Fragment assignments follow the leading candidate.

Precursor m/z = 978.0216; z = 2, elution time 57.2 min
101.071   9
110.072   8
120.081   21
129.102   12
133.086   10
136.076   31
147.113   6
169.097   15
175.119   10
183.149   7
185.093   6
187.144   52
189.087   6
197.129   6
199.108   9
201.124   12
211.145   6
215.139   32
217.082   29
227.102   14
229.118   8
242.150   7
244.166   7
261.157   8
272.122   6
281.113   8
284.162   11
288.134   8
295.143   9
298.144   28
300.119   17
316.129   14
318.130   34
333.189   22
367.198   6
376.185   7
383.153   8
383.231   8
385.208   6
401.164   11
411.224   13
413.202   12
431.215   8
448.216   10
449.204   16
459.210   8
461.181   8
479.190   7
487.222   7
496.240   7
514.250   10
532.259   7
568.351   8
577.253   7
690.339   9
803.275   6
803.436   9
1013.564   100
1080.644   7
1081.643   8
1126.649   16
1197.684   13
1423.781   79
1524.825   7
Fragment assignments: 175.119 (y1 +R); 333.189 (y3 +AS); 448.216 (y4 +D); 577.253 (y5 +E); 690.339 (y6 +L); 1013.564 (y9 +PIL); 1126.649 (y10 +L); 1197.684 (y11 +A); 1423.781 (y13 +PE); 1524.825 (y14 +T); 215.139 (b2 +TI); 431.215 (b4 +SE); 532.259 (b5 +T); 197.129 (b2-H2O); 284.162 (b3-H2O); 413.202 (b4-H2O); 514.250 (b5-H2O); 187.144 (a2); 183.149 (int(LP-CO)); 189.087 (int(SE-CO)); 199.108 (int(TP)); 201.124 (int(IS)); 211.145 (int(LP)); 217.082 (int(SE)); 227.102 (int(PE)); 300.119 (int(SET-H2O)); 318.130 (int(SET)); 411.224 (int(PEAL))
Proposed sequence: TISETPEALPILLEDASR [99%]
Molecular formula: C85H143N21O31 | Theoretical neutral mass: 1954.0259 Da | Intensity explained: 61% | Bonds covered: 11 of 17 | Taxon: Saccharomyces cerevisiae

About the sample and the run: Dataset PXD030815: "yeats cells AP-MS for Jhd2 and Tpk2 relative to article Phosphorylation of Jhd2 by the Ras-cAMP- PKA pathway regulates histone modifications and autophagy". Derived from Saccharomyces cerevisiae. Sample details: material: affinity-purified protein complexes from cell lysate; medium: YPD rich medium; time: grown to OD600 1.0; extract: anti-FLAG or IgG bead affinity purification, on-bead trypsin digest. Proteins were cut into peptides with trypsin. Instrument: Q Exactive HF (fragmentation by HCD).